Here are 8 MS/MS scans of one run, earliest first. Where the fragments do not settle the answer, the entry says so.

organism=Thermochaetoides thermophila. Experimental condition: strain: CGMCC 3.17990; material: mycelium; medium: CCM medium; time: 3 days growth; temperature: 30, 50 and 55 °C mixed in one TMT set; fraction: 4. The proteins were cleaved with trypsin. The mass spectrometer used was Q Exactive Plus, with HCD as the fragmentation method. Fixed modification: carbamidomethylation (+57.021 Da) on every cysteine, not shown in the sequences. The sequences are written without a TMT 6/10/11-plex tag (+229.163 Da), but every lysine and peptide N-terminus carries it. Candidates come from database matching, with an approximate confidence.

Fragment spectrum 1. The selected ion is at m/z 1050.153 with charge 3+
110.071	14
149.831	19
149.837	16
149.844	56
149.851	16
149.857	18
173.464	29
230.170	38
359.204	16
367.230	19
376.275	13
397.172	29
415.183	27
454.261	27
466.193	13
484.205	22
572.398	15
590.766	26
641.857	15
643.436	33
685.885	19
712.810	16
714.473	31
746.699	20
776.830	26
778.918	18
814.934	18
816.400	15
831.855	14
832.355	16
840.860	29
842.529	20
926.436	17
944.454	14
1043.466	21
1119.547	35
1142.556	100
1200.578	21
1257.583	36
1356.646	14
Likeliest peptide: HSPCSQNHEN(deam)EQLVDPTQQSNQPSR isolated at M+1 (55%) or HSPCSQN(deam)HENEQLVDPTQQSNQPSR isolated at M+1 (35%) or anything else (10%)
Fragment matches (first sequence):
- H immonium, 110.071
- cleaved tag, 230.170
- y3, 359.204
- b1, 367.230
- b2, 454.261
- y7, 816.400
- b6, 926.436
- y8, 944.454
- b16-NH3^2, 1043.466
- y10, 1142.556
- y11, 1257.583
- y12, 1356.646

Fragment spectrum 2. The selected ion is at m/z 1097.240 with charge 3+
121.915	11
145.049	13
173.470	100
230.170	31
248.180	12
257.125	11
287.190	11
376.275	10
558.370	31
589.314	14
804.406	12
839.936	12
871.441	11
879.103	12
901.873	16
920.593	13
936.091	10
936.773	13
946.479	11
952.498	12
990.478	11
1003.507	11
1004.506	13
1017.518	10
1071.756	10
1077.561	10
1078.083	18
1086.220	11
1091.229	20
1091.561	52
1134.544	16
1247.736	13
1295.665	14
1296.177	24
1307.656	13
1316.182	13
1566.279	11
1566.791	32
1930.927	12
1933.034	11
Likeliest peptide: GGSSAAGSAAGMPGASGNAQNQDKERPK isolated at M+1 (90%)
Fragment matches:
- cleaved tag, 230.170
- b1, 287.190
- y1, 376.275
- y5^2, 558.370
- b5, 589.314
- b8, 804.406
- b10, 946.479
- b11, 1003.507
- b11 iso1, 1004.506
- y16^2, 1078.083
- parent-NH3^3, 1091.229
- parent-NH3^3 iso1, 1091.561
- b12, 1134.544

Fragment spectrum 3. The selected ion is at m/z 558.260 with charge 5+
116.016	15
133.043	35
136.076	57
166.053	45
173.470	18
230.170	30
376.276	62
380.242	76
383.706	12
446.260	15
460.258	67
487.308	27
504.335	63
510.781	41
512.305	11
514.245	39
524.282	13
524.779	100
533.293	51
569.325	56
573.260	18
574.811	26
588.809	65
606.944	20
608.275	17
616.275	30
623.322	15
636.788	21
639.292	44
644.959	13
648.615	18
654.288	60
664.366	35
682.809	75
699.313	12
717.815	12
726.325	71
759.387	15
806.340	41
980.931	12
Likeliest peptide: KGDCEQCSSGQENYCQK plus a sodium ion in place of a proton (+21.982 Da), site not determined (90%)
Fragment matches:
- C(cam) immonium, 133.043
- Y immonium, 136.076
- cleaved tag, 230.170
- y1, 376.276
- b3^2, 380.242
- b4^2, 460.258
- y2-NH3, 487.308
- y2, 504.335
- b5^2, 524.779
- b6^2, 588.809
- y8^2, 639.292
- y3, 664.366
- y9^2, 682.809
- y10-NH3^2, 717.815
- y10^2, 726.325
- y11^2, 806.340
- b13^2, 980.931

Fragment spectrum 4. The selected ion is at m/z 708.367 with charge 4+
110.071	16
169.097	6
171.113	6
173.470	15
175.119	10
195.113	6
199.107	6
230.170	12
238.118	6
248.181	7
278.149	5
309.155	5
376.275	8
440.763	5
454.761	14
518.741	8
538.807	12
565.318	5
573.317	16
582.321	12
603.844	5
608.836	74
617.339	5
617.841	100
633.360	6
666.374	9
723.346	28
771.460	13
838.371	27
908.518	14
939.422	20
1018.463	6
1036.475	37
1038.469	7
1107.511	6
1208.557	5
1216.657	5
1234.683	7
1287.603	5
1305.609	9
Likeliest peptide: ALAQASHPASAPPPPTAPTN(deam)GTTSAMR (98%)
Fragment matches:
- H immonium, 110.071
- int. PA, 169.097
- int. PT-CO, 171.113
- y1, 175.119
- int. PP, 195.113
- int. PT, 199.107
- cleaved tag, 230.170
- b7^2, 454.761
- y10^2, 518.741
- b9^2, 538.807
- b10-H2O^2, 573.317
- b10^2, 582.321
- b11-H2O^2, 608.836
- b11^2, 617.841
- b12^2, 666.374
- y7, 723.346
- b6, 771.460
- y8, 838.371
- b7, 908.518
- y9, 939.422
- y10-H2O, 1018.463
- y10, 1036.475
- y11, 1107.511
- y12, 1208.557
- b11-H2O, 1216.657
- b11, 1234.683
- y13-H2O, 1287.603
- y13, 1305.609

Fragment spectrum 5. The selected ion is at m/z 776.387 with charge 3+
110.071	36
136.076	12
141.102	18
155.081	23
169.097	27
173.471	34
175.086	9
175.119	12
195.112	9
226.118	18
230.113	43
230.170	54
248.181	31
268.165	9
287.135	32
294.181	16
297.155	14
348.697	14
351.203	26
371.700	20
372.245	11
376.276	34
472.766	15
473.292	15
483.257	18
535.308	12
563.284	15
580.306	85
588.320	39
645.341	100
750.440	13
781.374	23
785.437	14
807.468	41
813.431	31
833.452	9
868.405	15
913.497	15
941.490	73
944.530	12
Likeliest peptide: no confident match

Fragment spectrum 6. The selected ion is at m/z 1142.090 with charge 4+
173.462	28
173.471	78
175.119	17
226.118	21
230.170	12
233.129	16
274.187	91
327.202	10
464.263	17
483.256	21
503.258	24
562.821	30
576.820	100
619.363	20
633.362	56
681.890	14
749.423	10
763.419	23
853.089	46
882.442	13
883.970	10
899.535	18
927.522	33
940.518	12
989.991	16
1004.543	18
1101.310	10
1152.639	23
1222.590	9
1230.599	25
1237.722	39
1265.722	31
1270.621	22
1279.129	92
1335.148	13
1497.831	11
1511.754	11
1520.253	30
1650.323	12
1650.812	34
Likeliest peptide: RPAGTGSAPQLPYPSGLQPPQQQSQPLQQPRPNQSDNDVR isolated at M+1 (90%)
Fragment matches:
- y1, 175.119
- int. PQ, 226.118
- cleaved tag, 230.170
- y2, 274.187
- b8^2, 464.263
- int. PSGLQ, 483.256
- y4, 503.258
- b10^2, 576.820
- b11^2, 633.362
- b12^2, 681.890
- b13^2, 763.419
- y22^3, 853.089
- y15^2, 882.442
- b16^2, 883.970
- b8, 927.522
- b17^2, 940.518
- y17^2, 989.991
- b18^2, 1004.543
- b10, 1152.639
- y21^2, 1230.599
- a11, 1237.722
- b11, 1265.722
- y22-NH3^2, 1270.621
- y22^2, 1279.129
- y27-NH3^2, 1511.754
- y27^2, 1520.253
- y29^2, 1650.323
- y29^2 iso1, 1650.812

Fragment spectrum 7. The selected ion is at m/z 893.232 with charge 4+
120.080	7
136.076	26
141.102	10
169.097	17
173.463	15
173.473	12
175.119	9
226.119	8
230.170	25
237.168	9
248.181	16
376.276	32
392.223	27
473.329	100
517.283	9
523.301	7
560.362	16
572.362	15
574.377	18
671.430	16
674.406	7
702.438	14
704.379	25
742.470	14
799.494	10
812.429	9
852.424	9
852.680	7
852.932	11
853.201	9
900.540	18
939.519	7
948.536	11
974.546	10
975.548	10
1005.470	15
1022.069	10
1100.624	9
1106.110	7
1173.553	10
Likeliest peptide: NTTSAPENSSSTTLPPPSTAPTVPITN(deam)SNPK isolated at M+2 (40%) or NTTSAPENSSSTTLPPPSTAPTVPITNSNPK isolated at M+3 (15%) or anything else (45%)
Fragment matches (first sequence):
- cleaved tag, 230.170
- y2^2, 237.168
- y1, 376.276
- y2, 473.329
- y4, 674.406
- b5, 704.379
- y18-H2O^2, 1022.069
- y8, 1100.624

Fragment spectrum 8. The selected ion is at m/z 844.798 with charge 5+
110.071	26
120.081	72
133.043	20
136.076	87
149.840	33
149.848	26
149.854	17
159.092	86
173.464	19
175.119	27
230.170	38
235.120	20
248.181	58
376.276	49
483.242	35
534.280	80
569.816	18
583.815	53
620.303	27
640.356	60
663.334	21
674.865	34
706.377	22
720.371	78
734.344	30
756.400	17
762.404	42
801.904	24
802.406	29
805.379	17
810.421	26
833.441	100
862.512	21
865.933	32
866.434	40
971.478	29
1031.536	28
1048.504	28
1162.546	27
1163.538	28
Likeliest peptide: ACTTVAPHVLCYQQTFWNSN(deam)GNYINSNLNHGHNR isolated at M+2 (70%) or ACTTVAPHVLCYQQTFWN(deam)SNGNYINSNLNHGHNR isolated at M+2 (10%) or anything else (20%)
Fragment matches (first sequence):
- H immonium, 110.071
- F immonium, 120.081
- C(cam) immonium, 133.043
- Y immonium, 136.076
- W immonium, 159.092
- y1, 175.119
- cleaved tag, 230.170
- int. PH, 235.120
- y4, 483.242
- b8^2, 534.280
- b9^2, 583.815
- y5, 620.303
- b10^2, 640.356
- b4, 663.334
- b11^2, 720.371
- y6, 734.344
- b5, 762.404
- b12^2, 801.904
- b12^2 iso1, 802.406
- y14^2, 805.379
- b6, 833.441
- b13^2, 865.933
- b13^2 iso1, 866.434
- b15-H2O^2, 971.478
- y9, 1048.504
- y10, 1162.546